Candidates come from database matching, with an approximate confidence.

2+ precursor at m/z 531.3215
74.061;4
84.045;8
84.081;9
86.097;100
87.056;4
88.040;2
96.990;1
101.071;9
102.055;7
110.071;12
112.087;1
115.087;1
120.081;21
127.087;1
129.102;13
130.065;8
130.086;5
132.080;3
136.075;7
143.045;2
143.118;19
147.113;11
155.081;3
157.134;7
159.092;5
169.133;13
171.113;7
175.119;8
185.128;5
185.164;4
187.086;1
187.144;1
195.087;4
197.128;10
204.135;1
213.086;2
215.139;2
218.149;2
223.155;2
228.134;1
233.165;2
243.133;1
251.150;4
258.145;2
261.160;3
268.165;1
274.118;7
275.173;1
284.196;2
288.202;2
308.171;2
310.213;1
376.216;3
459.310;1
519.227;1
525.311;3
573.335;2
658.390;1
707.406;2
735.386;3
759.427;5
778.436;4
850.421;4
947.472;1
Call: GILAAFLTQK
Chance of being right: 0.99
PTMs: none | Chemical formula: C50H84N12O13 | Precursor error: +0.3 ppm | Share of listed intensity explained: 65% | Backbone bonds with an ion: 7 of 9 | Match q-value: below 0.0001 | Source protein: UDP-glucose:glycoprotein glucosyltransferase 2 (UGGT2, Q9NYU1) | Location: 793-802 | Measured neutral mass: 1060.628 Da | Residues whose order the peaks leave open: G1-I2, A5-F6
Explained peaks:
* 74.061 = imm. T
* 84.045 = imm. Q-17
* 84.081 = imm. K-17
* 86.097 = imm. L/I
* 101.071 = imm. Q
* 120.081 = imm. F
* 129.102 = y1-18
* 130.086 = y1-17
* 143.118 = a2
* 147.113 = y1
* 157.134 = int. LA-28
* 171.113 = b2
* 185.128 = int. LA
* 187.144 = int. LT-28
* 197.128 = int. LT-18
* 215.139 = int. LT
* 233.165 = int. FL-28
* 258.145 = y2-17
* 261.160 = int. FL
* 275.173 = y2
* 284.196 = b3
* 376.216 = y3
* 573.335 = b6
* 707.406 = y6
* 778.436 = y7

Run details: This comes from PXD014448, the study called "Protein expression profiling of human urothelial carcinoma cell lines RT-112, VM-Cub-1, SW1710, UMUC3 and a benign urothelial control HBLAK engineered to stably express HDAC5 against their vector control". Sample organism: Homo sapiens. Sample details: strain: RT-112; material: cultured cells; genotype: HDAC5 overexpression (lentiviral); health: urothelial carcinoma; medium: DMEM GlutaMAX with 10% fetal calf serum. Enzymatic digestion was performed using trypsin. Run on Q Exactive, fragmented with HCD.